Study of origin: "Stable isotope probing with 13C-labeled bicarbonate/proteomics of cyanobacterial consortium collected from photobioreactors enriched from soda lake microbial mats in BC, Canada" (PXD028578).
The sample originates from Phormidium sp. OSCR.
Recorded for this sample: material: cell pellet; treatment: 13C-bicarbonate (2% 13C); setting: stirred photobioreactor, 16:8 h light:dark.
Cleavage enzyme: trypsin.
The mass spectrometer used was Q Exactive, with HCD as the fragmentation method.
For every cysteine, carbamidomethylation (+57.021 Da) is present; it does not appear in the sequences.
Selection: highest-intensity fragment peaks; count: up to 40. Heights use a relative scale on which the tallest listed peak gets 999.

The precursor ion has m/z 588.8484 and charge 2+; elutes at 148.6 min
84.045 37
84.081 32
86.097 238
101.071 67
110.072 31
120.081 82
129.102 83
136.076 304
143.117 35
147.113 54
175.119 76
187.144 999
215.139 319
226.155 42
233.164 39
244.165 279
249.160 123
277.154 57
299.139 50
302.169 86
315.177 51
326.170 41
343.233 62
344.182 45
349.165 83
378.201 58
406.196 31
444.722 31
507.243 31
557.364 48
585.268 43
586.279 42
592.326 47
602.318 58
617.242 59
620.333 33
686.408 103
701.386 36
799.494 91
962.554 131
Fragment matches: 187.144 -> a2, 215.139 -> b2, 136.076 -> immonium Y, 244.165 -> y2, 86.097 -> immonium L/I, 962.554 -> y8, 249.160 -> internal-LY-CO, 686.408 -> y6, 799.494 -> y7, 129.102 -> y1-H2O, 343.233 -> y3, 378.201 -> b3, 602.318 -> b5-H2O, 277.154 -> internal-LY, 147.113 -> y1, 557.364 -> y5, 344.182 -> internal-LET, 226.155 -> y2-H2O, 326.170 -> internal-LET-H2O, 84.045 -> immonium E-H2O, 620.333 -> b5, 84.081 -> immonium K-NH3, 406.196 -> internal-YLE, 507.243 -> internal-YLET
Ranked matches:
1. TLYLETIVPK, probability 0.99
Mods: none; Calculated monoisotopic mass: 1175.6802 Da; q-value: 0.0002